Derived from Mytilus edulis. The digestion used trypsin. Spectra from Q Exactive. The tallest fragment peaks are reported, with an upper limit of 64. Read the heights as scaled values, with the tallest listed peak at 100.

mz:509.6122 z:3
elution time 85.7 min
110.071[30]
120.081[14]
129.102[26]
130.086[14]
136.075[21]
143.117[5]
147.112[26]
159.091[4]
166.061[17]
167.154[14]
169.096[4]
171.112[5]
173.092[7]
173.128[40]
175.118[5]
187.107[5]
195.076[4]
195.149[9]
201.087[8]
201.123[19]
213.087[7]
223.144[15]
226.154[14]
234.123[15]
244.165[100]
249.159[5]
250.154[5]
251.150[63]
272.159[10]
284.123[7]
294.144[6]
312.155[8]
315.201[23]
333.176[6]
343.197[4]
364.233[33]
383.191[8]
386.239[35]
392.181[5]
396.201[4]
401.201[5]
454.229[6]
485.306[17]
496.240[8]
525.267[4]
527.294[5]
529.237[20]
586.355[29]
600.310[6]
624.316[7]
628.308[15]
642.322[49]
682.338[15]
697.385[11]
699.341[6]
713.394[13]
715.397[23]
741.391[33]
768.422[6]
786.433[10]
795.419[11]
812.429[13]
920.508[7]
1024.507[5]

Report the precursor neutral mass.
From (m/z − 1.00728) × 3 we get 1525.815 Da.

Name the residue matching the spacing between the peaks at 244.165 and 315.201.
Observed 71.036, residue mass 71.037, matched to alanine (A).

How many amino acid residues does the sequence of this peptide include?
Its length is 14 residues.

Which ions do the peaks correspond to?
147.112: y1 | 244.165: y2 | 315.201: y3 | 386.239: y4 | 485.306: y5 | 586.355: y6 | 715.397: y7 | 786.433: y8 | 251.150: b2 | 364.233: b3 | 527.294: b4 | 642.322: b5 | 741.391: b6 | 812.429: b7 | 129.102: y1-H2O | 130.086: y1-NH3 | 226.154: y2-H2O | 697.385: y7-H2O | 768.422: y8-H2O | 624.316: b5-H2O | 1024.507: b9-H2O | 713.394: a6 | 143.117: int(VA-CO) | 169.096: int(AP) | 171.112: int(VA) | 173.092: int(AE-CO) | 173.128: int(TV-CO) | 201.087: int(AE) | 201.123: int(TV) | 272.159: int(TVA) | 343.197: int(TVAA) | 392.181: int(LYD) | 401.201: int(VAET) | 529.237: int(HLYD) | 110.071: imm H | 136.075: imm Y

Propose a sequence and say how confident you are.
IHLYDVAETVAAPK
Probability correct: 0.99
Alternatives: none close